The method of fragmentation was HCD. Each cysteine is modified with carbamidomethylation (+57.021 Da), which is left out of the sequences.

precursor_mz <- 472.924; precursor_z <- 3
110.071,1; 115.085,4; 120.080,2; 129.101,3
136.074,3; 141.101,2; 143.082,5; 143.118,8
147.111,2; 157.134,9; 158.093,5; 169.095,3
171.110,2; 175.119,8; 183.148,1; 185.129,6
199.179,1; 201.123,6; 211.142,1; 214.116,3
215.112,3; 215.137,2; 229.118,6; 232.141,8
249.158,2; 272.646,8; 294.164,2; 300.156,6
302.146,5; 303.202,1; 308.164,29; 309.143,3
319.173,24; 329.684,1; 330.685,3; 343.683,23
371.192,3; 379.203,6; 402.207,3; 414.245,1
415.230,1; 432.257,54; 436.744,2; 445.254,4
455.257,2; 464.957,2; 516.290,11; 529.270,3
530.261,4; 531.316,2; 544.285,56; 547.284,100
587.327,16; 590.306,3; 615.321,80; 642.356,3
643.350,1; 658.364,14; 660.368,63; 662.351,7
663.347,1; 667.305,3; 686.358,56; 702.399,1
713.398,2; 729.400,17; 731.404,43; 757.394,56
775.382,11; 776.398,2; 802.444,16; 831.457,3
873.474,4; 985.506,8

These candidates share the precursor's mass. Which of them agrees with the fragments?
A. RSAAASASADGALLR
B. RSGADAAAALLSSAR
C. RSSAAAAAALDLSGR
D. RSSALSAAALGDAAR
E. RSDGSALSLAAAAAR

The answer is C. Count the b and y ions that match: 8 for A, 1 for B, 20 for C, 2 for D and 1 for E.

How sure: 0.99
Annotation:
  175.119 y_1 +R
  232.141 y_2 +G
  319.173 y_3 +S
  432.257 y_4 +L
  547.284 y_5 +D
  660.368 y_6 +L
  330.685 y_6++
  731.404 y_7 +A
  802.444 y_8 +A
  873.474 y_9 +A
  402.207 b_4
  544.285 b_6 +AA
  272.646 b_6++
  615.321 b_7 +A
  308.164 b_7++
  686.358 b_8 +A
  343.683 b_8++
  757.394 b_9 +A
  379.203 b_9++
  985.506 b_11 +LD
  158.093 y_1-NH3
  215.112 y_2-NH3
  302.146 y_3-NH3
  414.245 y_4-H2O
  415.230 y_4-NH3
  529.270 y_5-H2O
  530.261 y_5-NH3
  642.356 y_6-H2O
  713.398 y_7-H2O
  516.290 a_6
  587.327 a_7
  658.364 a_8
  729.400 a_9
  115.085 internal AA-CO
  143.082 internal AA
  157.134 internal AL-CO
  185.129 internal AL
  201.123 internal LS
  229.118 internal LD
  300.156 internal ALD
  371.192 internal AALD